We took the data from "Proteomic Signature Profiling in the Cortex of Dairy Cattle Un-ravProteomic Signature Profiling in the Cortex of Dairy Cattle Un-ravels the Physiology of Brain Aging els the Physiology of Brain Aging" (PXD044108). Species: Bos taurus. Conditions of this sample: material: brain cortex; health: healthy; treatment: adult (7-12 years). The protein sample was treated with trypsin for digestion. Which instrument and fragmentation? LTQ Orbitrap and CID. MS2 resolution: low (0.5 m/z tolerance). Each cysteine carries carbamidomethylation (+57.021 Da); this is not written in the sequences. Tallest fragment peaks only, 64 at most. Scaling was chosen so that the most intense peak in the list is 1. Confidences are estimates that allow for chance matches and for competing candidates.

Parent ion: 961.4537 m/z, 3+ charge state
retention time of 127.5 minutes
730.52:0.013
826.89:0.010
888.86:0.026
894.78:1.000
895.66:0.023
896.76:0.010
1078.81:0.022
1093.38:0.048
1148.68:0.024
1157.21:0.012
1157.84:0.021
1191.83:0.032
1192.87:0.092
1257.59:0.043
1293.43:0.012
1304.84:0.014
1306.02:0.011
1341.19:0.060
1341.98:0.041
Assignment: AEPAEAQSEEEEIEAQGEYDKLLFR via the M+1 peak (tentative)
Measured neutral mass: 2881.339 Da (M+1 peak)
Labelled peaks: 1093.38 [y18²⁺]; 1192.87 [y20²⁺]; 1341.19 [y23²⁺]; 894.78 [y23³⁺]